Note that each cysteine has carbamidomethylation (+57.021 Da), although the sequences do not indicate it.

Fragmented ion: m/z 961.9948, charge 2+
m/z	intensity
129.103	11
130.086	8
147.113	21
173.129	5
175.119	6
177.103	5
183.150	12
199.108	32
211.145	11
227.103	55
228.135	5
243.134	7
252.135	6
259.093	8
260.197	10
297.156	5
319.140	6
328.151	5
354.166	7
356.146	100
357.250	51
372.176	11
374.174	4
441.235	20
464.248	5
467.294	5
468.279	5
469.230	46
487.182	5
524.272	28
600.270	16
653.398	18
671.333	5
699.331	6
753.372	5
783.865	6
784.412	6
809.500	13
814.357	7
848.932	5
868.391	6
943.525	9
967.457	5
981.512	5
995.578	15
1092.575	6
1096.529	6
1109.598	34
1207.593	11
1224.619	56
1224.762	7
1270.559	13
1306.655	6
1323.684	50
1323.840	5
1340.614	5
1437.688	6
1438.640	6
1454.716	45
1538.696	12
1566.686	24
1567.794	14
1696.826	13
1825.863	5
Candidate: PEELMVDNWRPAQPLK
Confidence: almost certain
Calculated monoisotopic mass: 1921.9720 Da | Mass error: +1.6 ppm | Bonds covered: 12 of 15 | Precursor neutral mass: 1921.975 Da
Assigned peaks: 129.103 is y1-H2O, 130.086 is y1-NH3, 147.113 is y1, 183.150 is PL-CO internal, 199.108 is a2, 211.145 is PL internal, 227.103 is b2, 243.134 is EL internal, 259.093 is EE internal, 260.197 is y2, 297.156 is PAQ internal, 328.151 is a3, 354.166 is EEL-H2O internal, 356.146 is b3, 357.250 is y3, 372.176 is EEL internal, 374.174 is ELM internal, 441.235 is a4, 467.294 is y4-H2O, 468.279 is y4-NH3, 469.230 is b4, 600.270 is b5, 653.398 is y6, 699.331 is b6, 783.865 is b13^2, 809.500 is y7, 814.357 is b7, 995.578 is y8

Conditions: This one is from Homo sapiens. Conditions of this sample: clinical group: histologically normal; time: adult; material: retina; extract: SDS-PAGE gel protein fractionation; method: gel fractionation, LTQ Orbitrap Elite; fraction: 18. Spectra were acquired by HCD fragmentation.